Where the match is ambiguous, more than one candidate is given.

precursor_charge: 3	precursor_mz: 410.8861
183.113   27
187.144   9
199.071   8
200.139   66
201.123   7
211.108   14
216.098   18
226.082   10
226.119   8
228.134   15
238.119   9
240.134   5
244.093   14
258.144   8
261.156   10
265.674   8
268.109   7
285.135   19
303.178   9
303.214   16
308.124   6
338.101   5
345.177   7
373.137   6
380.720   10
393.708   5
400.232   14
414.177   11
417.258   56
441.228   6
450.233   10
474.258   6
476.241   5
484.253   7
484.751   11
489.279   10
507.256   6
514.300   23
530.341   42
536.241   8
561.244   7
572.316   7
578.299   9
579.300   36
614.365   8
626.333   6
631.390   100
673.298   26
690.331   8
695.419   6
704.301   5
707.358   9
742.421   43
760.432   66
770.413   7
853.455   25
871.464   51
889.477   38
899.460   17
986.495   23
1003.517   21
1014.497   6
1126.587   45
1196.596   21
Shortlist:
* NLNEETLNKR (99%)
PTMs: none; Error: +0.0 ppm; Share of listed intensity explained: 56%; Cleavages seen: 7 of 9; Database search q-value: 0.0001; Protein match: Exocyst complex component SEC10 (SEC10, Q06245); Protein positions: 86-95; Order not shown by the fragments: N1-L2, K9-R10
What each peak is: 631.390 y5; 760.432 y6; 200.139 a2; 417.258 y3; 871.464 y7-18; 742.421 y6-18; 530.341 y4; 889.477 y7; 986.495 y8-17; 1003.517 y8; 216.098 internal-NE-28; 303.214 y2; 228.134 b2; 211.108 b2-17; 244.093 internal-NE; 400.232 y3-17; 226.082 internal-NE-18; 380.720 y6(2+); 265.674 y4(2+); 614.365 y5-17; 373.137 internal-NEE

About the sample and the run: The specimen is from Saccharomyces cerevisiae. Recorded for this sample: material: affinity pull-down eluate. Proteolytic enzyme: trypsin. The instrument used was Orbitrap Fusion Lumos. Processing: isotope clusters collapsed and converted to charge 1; other peaks left as measured.